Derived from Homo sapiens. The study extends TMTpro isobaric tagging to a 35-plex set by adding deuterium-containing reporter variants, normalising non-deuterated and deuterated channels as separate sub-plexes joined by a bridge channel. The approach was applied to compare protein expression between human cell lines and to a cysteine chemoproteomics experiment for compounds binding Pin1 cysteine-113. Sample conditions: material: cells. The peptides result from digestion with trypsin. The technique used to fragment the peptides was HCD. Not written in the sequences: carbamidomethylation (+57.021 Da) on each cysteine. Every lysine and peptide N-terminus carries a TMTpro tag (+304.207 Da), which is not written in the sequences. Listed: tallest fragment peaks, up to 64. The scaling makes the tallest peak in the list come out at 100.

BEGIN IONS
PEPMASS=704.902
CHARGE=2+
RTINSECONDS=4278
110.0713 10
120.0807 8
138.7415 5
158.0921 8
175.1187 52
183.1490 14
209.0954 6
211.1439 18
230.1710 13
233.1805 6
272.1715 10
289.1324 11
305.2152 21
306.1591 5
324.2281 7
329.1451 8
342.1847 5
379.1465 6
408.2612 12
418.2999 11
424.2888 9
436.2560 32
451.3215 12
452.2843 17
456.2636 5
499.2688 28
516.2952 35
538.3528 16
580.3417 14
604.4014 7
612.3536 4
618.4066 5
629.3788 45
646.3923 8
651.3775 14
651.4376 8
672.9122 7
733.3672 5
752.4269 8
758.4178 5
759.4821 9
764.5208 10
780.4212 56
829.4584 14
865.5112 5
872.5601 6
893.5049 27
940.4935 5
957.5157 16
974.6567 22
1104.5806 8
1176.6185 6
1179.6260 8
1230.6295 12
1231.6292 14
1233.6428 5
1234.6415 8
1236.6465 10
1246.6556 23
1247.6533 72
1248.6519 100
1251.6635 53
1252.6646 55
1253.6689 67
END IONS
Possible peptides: {"FQAEIPLMR": "99%"}
Modified residues: only the fixed ones; Theoretical neutral mass: 1407.7869 Da; Matched intensity: 38%; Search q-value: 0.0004; From protein: Mitotic deacetylase-associated SANT domain protein (MIDEAS, Q6PJG2); Position in protein: 729-737; Neutral mass: 1407.789 Da; Order not fixed by the main ion series: P6-L7
Peak assignments:
y1: 175.1187
y2: 306.1591
y4: 516.2952
y5: 629.3788
y6: 758.4178
y7: 829.4584
y8: 957.5157
b1: 452.2843
b2: 580.3417
b3: 651.3775
b4: 780.4212
b5: 893.5049
y1-NH3: 158.0921
y2-NH3: 289.1324
y4-NH3: 499.2688
y5-NH3: 612.3536
y8-NH3: 940.4935
a1: 424.2888
a4: 752.4269
a5: 865.5112
int IPL: 324.2281
int QAE: 329.1451
int PLM: 342.1847
Imm-F: 120.0807
intact tag: 305.2152